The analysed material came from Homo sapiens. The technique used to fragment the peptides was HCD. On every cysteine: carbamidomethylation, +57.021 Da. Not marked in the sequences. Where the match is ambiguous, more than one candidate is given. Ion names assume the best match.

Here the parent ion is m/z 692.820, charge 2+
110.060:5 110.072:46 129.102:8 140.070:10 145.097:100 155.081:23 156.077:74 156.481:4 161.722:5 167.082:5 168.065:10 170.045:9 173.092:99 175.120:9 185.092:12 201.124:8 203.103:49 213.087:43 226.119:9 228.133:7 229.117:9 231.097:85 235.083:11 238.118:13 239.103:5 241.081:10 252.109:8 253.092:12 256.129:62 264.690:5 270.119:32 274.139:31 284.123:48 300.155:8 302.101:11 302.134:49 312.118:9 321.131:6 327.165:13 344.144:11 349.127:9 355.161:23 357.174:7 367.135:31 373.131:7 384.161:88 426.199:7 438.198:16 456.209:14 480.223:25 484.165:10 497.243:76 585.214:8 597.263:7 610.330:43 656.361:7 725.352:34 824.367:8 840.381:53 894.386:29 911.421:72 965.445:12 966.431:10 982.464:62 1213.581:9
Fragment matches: y1 +H = 156.08, y2 +N = 270.12, y3 +N = 384.16, y4 +I = 497.24, y5 +I = 610.33, y6 +D = 725.35, y7 +D = 840.38, y8 +A = 911.42, y8(2+) = 456.21, y9 +A = 982.46, b2 +TA = 173.09, b3 +T = 274.14, y2-18 = 252.11, y2-17 = 253.09, y3-17 = 367.14, y4-17 = 480.22, y8-17 = 894.39, b2-18 = 155.08, b3-18 = 256.13, a2 = 145.10, internal DI-28 = 201.12, internal TE-28 = 203.10, internal TE-18 = 213.09, internal IN = 228.13, internal DI = 229.12, internal TE = 231.10, internal ATE-18 = 284.12, internal ATE = 302.13, internal DDI = 344.14, H immonium = 110.07
Possible sequences: {"TATEAADDIINNH": "99%"}
PTMs: none
Explained intensity: 81%
Source protein: Probable imidazolonepropionase (AMDHD1, Q96NU7)
Organism: Homo sapiens
Precursor neutral mass: 1383.625 Da
Order not shown by the fragments: T1-A2